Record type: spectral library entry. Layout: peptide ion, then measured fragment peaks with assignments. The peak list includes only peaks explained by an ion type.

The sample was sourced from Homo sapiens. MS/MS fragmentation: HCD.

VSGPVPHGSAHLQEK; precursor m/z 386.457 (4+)
110.072|0.02 (imm H)
117.066|0.04 (internal SG-CO)
127.087|0.06 (internal GP-CO)
129.103|0.04 (y1-H2O)
130.087|0.01 (y1-NH3)
145.061|0.08 (internal SG)
147.113|0.04 (y1)
155.082|0.14 (internal GP)
159.113|0.14 (a2)
169.134|0.17 (internal PV-CO)
187.108|0.09 (b2)
197.129|0.09 (internal PV)
235.119|0.08 (internal PH)
242.114|0.06 (internal SGP)
254.151|0.07 (internal GPV)
313.189|0.09 (a4)
341.182|0.03 (b4)
368.526|0.09 (y10^3)
433.900|0.30 (y12^3)
435.230|0.03 (y8^2)
452.907|0.36 (y13^3)
481.917|0.28 (y14^3)
503.758|0.19 (y9^2)
517.303|0.03 (y4)
543.280|0.27 (y10-H2O^2)
552.285|1.00 (y10^2)
601.819|0.07 (y11^2)
602.320|0.08 (y11^2 iso1)
641.837|0.01 (y12-NH3^2)
650.344|0.17 (y12^2)
678.857|0.05 (y13^2)
812.422|0.01 (y7)
869.447|0.10 (y8)
1006.514|0.03 (y9)
Match confidence: secure, 99%

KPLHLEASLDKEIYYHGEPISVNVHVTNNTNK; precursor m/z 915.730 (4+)
110.073|0.35 (imm H)
129.104|0.47 (y1-H2O)
147.114|0.17 (y1)
251.152|0.13 (internal LH)
261.158|0.14 (y2)
321.231|0.28 (b3-H2O)
339.242|0.17 (b3)
464.240|0.46 (y8^2)
476.302|0.16 (b4)
570.794|0.17 (y10^2)
589.387|0.15 (b5)
620.657|0.18 (y17^3)
672.371|0.14 (b12-H2O^2)
681.381|0.32 (b12^2)
691.344|0.57 (y6)
708.704|0.21 (b18^3)
737.923|0.25 (b13^2)
768.918|0.40 (y14^2)
790.411|0.60 (y7)
819.461|0.26 (b14^2)
831.180|0.14 (y29^4)
831.430|0.15 (y29^4 iso1)
861.948|0.54 (y16^2)
878.797|0.28 (b23^3)
883.710|0.25 (y31^4)
883.961|0.39 (y31^4 iso1)
900.985|0.27 (b15^2)
911.232|0.50 (prec-H2O^4)
911.479|1.00 (prec-NH3^4)
911.731|1.00 (prec-NH3^4 iso1)
927.473|0.66 (y8)
930.481|0.41 (y17^2)
969.514|0.55 (b16^2)
990.528|0.16 (b26^3)
1012.022|0.32 (y18^2)
1062.204|0.16 (y28^3)
1062.551|0.62 (b18^2)
1093.536|0.22 (y19^2)
1104.609|0.34 (b10)
1107.908|0.15 (y29^3)
1140.582|0.20 (y10)
1317.707|0.25 (b23^2)
1367.238|0.30 (b24^2)
1536.834|0.21 (y14)
Match confidence: secure, 99%

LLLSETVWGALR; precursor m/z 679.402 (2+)
173.130|0.10 (internal LS-CO)
175.120|0.05 (y1)
183.114|0.02 (internal LS-H2O)
199.182|0.73 (a2)
201.125|0.10 (internal LS)
217.084|0.02 (internal SE)
227.177|0.74 (b2)
288.205|0.05 (y2)
296.198|0.02 (internal LLS-H2O)
300.121|0.03 (internal SET-H2O)
312.158|0.07 (internal LSE-H2O)
314.208|0.02 (internal LLS)
318.131|0.02 (internal SET)
330.168|0.03 (internal LSE)
340.262|0.07 (b3)
359.243|0.03 (y3)
399.238|0.01 (y4-NH3)
409.283|0.02 (b4-H2O)
416.265|0.25 (y4)
427.297|0.02 (b4)
431.218|0.01 (internal LSET)
443.255|0.02 (internal LLSE)
557.312|0.06 (y10-H2O^2)
557.806|0.01 (y10-NH3^2)
585.324|0.02 (y5-NH3)
602.347|0.50 (y5)
639.380|0.02 (b6-H2O)
701.414|0.21 (y6)
802.464|0.42 (y7)
913.492|0.03 (y8-H2O)
931.509|0.29 (y8)
1000.522|0.06 (y9-H2O)
1018.541|1.00 (y9)
1113.612|0.05 (y10-H2O)
1131.625|0.73 (y10)
1244.707|0.05 (y11)
Match confidence: secure, 99%

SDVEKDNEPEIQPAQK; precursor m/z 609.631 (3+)
129.103|0.05 (y1-H2O)
147.113|0.04 (y1)
175.072|0.10 (a2)
199.108|0.03 (internal EP-CO)
203.067|0.23 (b2)
227.103|0.15 (internal EP)
242.150|0.03 (internal IQ)
302.136|0.08 (b3)
342.706|0.07 (y6^2)
431.178|0.04 (b4)
443.262|0.49 (y4)
446.750|0.06 (y8-H2O^2)
450.687|0.05 (b8-NH3^2)
455.754|1.00 (y8^2)
459.197|0.08 (b8^2)
468.246|0.05 (internal PEIQ)
487.215|0.06 (internal EKDN)
507.723|0.05 (b9^2)
554.297|0.09 (y5-NH3)
571.321|0.19 (y5)
572.247|0.06 (b10^2)
603.627|0.04 (prec-H2O^3)
628.786|0.03 (b11^2)
674.306|0.03 (b6)
684.404|0.27 (y6)
698.858|0.06 (y12^2)
754.372|0.07 (y13-H2O^2)
763.380|0.16 (y13^2)
788.343|0.09 (b7)
803.914|0.09 (y14-H2O^2)
812.914|0.28 (y14^2)
870.425|0.04 (y15^2)
899.377|0.05 (b8-H2O)
900.361|0.06 (b8-NH3)
910.500|0.40 (y8)
917.386|0.51 (b8)
1126.458|0.03 (b10-NH3)
1143.480|0.16 (b10)
Match confidence: secure, 99%